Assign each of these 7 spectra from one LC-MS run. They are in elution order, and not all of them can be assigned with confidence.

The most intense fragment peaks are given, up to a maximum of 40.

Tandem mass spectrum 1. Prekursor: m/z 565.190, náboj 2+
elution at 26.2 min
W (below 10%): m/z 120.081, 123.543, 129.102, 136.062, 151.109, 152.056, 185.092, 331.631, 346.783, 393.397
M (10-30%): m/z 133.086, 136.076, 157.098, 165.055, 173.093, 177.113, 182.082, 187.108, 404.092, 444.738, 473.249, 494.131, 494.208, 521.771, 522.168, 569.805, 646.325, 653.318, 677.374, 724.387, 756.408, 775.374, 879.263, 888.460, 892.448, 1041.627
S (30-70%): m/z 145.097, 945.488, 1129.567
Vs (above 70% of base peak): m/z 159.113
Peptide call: no confident match

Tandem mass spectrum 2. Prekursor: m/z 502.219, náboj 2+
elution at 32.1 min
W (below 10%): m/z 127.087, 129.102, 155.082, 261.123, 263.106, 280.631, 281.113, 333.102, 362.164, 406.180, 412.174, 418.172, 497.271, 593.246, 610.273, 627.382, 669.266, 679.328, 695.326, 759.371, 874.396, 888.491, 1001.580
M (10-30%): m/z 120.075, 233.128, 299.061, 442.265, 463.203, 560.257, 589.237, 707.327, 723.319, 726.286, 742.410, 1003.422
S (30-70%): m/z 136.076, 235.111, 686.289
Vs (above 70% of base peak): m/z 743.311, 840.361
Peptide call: unknown

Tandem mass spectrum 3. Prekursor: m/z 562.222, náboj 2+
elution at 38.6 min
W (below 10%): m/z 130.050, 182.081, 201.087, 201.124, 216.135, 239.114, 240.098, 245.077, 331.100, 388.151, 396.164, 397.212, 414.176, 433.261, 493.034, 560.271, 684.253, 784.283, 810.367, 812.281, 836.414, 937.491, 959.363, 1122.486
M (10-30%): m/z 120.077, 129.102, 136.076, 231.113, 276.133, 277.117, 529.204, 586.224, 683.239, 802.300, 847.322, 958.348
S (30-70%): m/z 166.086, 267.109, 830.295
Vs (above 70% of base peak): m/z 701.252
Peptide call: HEFDGDEQF
P(correct): 98%
Share of listed intensity explained: 67% | Source protein: HLA class II histocompatibility antigen, DQ alpha 1 chain (HLA-DQA1, P01909) | Residues whose order the peaks leave open: H1-E2
Fragment matches: 166.086 -> y1, 267.109 -> b2, 414.176 -> b3, 529.204 -> b4, 586.224 -> b5, 701.252 -> b6, 830.295 -> b7, 958.348 -> b8, 276.133 -> y2-H2O, 277.117 -> y2-NH3, 396.164 -> b3-H2O, 683.239 -> b6-H2O, 812.281 -> b7-H2O, 239.114 -> a2, 802.300 -> a7, 245.077 -> internal DE

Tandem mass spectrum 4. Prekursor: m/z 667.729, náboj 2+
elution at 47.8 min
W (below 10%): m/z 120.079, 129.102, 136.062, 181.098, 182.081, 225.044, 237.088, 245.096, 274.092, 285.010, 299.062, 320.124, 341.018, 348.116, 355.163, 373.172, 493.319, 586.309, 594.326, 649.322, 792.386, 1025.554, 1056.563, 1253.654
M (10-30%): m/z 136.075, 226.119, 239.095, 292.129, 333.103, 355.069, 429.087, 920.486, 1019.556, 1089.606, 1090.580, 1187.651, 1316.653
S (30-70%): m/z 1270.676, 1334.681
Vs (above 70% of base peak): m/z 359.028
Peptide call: unassigned

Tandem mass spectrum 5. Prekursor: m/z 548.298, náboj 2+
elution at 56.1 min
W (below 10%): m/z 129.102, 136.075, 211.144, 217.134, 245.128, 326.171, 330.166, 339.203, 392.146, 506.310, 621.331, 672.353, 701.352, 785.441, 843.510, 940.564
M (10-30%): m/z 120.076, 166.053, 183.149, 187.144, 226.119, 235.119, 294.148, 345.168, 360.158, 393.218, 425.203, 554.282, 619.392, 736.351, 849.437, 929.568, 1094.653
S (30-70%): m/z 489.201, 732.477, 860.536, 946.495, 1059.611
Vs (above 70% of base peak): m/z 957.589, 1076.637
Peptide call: no reliable match
Some peaks fit a peptide that may have been co-isolated: FPLDLDVKM[Oxidation]/2 at m/z 547.29, with 166.053 -> y1, 245.128 -> b2, 294.148 -> y2, 393.218 -> y3, 621.331 -> y5, 701.352 -> b6, 736.351 -> y6, 849.437 -> y7, 946.495 -> y8

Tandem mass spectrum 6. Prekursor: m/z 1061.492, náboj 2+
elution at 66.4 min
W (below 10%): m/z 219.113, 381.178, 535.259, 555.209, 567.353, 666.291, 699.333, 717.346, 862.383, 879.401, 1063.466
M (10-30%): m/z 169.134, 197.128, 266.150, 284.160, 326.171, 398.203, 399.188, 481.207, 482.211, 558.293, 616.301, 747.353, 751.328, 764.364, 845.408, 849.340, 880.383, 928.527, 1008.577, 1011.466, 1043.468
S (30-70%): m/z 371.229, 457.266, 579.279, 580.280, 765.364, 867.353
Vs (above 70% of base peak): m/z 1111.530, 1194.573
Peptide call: none found

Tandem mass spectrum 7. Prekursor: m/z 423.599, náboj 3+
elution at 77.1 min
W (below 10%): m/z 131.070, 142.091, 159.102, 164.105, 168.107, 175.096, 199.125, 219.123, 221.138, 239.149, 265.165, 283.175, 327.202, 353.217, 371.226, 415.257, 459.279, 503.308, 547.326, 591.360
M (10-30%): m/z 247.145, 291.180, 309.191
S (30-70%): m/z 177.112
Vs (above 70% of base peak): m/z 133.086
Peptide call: no peptide assigned

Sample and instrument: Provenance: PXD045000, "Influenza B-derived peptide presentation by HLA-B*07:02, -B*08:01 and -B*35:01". Sample origin: Homo sapiens. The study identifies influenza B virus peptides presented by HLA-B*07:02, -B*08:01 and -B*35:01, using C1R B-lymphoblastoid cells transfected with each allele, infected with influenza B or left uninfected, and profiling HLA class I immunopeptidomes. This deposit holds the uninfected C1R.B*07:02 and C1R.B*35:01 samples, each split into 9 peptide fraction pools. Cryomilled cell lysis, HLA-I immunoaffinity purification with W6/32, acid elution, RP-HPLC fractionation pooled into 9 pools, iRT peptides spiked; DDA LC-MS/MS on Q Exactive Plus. Recorded for this sample: strain: C1R.B*35:01; material: B-lymphoblastoid cells; genotype: transfected with HLA-B*35:01; treatment: uninfected; extract: HLA class I peptides immunopurified with W6/32 antibody; fraction: pool 4. There was no protease digestion in this experiment.